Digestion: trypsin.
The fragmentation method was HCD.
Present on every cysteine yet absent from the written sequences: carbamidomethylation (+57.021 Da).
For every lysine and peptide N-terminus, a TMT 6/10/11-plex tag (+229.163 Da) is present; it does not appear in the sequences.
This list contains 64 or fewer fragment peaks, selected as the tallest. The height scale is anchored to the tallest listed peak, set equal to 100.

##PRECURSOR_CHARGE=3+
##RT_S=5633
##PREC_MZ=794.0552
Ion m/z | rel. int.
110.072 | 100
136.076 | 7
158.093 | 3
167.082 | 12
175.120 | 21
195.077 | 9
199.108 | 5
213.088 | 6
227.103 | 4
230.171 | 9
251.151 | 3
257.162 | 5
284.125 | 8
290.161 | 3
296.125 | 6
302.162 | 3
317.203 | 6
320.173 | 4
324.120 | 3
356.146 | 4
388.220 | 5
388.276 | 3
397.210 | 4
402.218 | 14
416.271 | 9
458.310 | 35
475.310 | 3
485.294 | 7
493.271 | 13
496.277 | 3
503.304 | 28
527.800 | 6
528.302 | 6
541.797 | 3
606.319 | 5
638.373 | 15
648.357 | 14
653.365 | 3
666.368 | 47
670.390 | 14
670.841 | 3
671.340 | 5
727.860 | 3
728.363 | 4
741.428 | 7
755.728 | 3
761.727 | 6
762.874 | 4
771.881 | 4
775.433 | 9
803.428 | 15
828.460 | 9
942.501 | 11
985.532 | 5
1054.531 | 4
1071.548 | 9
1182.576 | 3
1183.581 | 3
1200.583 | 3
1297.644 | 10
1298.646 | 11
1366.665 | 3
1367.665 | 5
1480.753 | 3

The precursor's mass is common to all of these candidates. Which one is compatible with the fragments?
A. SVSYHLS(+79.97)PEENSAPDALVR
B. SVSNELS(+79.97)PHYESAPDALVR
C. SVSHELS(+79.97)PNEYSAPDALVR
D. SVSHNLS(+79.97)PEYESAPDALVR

Which one? A, SVSYHLS(+79.97)PEENSAPDALVR. The b and y ions that match come to 15 for A, 8 for B, 8 for C and 8 for D.

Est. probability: 99%
Fragment assignments: 110.072 (H immonium); 136.076 (Y immonium); 158.093 (y1-NH3); 175.120 (y1); 199.108 (PE-CO internal); 213.088 (PD internal); 227.103 (PE internal); 230.171 (tag ion); 251.151 (HL internal); 257.162 (y2-NH3); 284.125 (APD internal); 317.203 (b1); 356.146 (PEE internal); 388.276 (a2); 397.210 (PDAL internal); 402.218 (b5 2+); 416.271 (b2); 458.310 (y4); 475.310 (a3); 485.294 (b3-H2O); 493.271 (b7-H3PO4 2+); 496.277 (PDALV internal); 503.304 (b3); 541.797 (b8-H3PO4 2+); 606.319 (b9-H3PO4 2+); 638.373 (a4); 648.357 (b4-H2O); 653.365 (y6-NH3); 666.368 (b4); 670.390 (y6); 670.841 (b10-H3PO4 2+); 727.860 (b11-H3PO4 2+); 728.363 (b11-H3PO4 2+ isotope); 741.428 (y7); 775.433 (a5); 803.428 (b5); 828.460 (y8); 942.501 (y9); 985.532 (b7-H3PO4); 1071.548 (y10); 1182.576 (y11-H2O); 1183.581 (y11-H2O isotope); 1200.583 (y11); 1297.644 (y12); 1298.646 (y12 isotope); 1366.665 (y13-H3PO4); 1367.665 (y13-H3PO4 isotope)